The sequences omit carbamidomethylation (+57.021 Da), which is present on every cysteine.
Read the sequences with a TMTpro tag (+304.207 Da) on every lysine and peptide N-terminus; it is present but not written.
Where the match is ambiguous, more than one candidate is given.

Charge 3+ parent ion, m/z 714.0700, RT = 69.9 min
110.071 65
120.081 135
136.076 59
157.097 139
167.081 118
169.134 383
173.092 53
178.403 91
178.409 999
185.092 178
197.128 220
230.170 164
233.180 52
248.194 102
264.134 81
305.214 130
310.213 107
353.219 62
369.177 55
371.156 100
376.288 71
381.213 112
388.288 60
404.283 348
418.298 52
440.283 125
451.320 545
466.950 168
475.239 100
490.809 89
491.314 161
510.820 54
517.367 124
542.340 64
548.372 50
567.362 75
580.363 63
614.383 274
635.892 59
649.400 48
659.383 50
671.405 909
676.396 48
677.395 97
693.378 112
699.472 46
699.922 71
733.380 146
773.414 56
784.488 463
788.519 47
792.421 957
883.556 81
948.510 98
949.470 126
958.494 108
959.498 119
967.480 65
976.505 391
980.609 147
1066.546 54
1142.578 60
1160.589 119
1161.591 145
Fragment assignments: immonium Y at 136.076, int. PS-28 at 157.097, int. PS-18 at 167.081, int. PV-28 at 169.134, int. PS at 185.092, int. PV at 197.128, cleaved tag at 305.214, int. PVL at 310.213, int. PSPS at 369.177, a(1) at 376.288, int. PSPV at 381.213, b(1) at 404.283, y(1) at 451.320, y(6)^2 at 490.809, b(2) at 491.314, y(2) at 614.383, a(3) at 649.400, b(3)-18 at 659.383, y(3) at 671.405, b(3) at 677.395, y(4) at 784.488, b(4) at 792.421, y(5) at 883.556, a(6) at 948.510, b(6)-18 at 958.494, b(6)-18+i at 959.498, b(6) at 976.505, y(6) at 980.609, b(8)-18 at 1142.578, b(8) at 1160.589, b(8)+i at 1161.591
Best hit: VSWDPSPSPVLGYK
Confidence: 99%
Next best: nothing close
Modifications: only the fixed ones; Calculated mass: 2139.1861 Da; Precursor mass error: +0.9 ppm; Backbone bonds with an ion: 11 of 13; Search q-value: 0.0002; Precursor neutral mass: 2139.188 Da; Order not fixed by the main ion series: P5-S6, P7-S8

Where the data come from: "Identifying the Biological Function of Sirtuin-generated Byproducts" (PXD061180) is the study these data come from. The origin of the sample is Homo sapiens. Recorded for this sample: strain: HCT116; material: cell lysate; extract: soluble fraction after 48-58 °C heat gradient; multiplexed treatments: water control, O-acetyl-ADP-ribose, ADP-ribose, nicotinamide, NAD, AMP (1 mM each). The sample was digested using trypsin. Spectra from Orbitrap Fusion Lumos, fragmentation method HCD.